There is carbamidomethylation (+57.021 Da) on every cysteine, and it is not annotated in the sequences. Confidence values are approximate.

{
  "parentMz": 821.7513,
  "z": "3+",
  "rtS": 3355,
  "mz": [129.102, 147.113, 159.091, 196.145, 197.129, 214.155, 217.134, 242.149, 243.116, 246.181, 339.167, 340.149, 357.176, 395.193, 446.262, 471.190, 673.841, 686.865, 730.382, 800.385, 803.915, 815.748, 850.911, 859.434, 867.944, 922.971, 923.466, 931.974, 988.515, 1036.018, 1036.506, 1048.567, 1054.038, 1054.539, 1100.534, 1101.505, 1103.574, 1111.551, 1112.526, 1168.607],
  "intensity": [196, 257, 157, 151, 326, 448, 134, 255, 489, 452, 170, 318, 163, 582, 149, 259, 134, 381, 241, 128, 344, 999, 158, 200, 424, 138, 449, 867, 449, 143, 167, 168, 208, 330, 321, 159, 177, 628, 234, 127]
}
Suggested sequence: QLDMIQQFIQDRSDIWAEVK
Estimated probability: 99%
PTMs: none; Calculated monoisotopic mass: 2462.2264 Da; Precursor error: +2.3 ppm; Share of listed intensity explained: 71%
Peak identities: y1-H2O = 129.102 | y1 = 147.113 | immonium W = 159.091 | a2 = 214.155 | b2 = 242.149 | y2 = 246.181 | b3-H2O = 339.167 | b3-NH3 = 340.149 | b3 = 357.176 | y4 = 446.262 | b4-NH3 = 471.190 | y11++ = 673.841 | y12++ = 730.382 | y13++ = 803.915 | p-H2O+++ = 815.748 | b14-H2O++ = 850.911 | y14-NH3++ = 859.434 | y14++ = 867.944 | y15-H2O++ = 922.971 | y15-NH3++ = 923.466 | y15++ = 931.974 | y16++ = 988.515 | b17-NH3++ = 1036.506 | y17++ = 1054.038 | y17++ isotope = 1054.539 | y18++ = 1111.551

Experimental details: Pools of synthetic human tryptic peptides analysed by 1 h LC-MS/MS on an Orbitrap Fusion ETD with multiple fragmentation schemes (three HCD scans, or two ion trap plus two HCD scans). Conditions of this sample: run type: standard. Fragmented using HCD. The sample consists of synthetic peptides.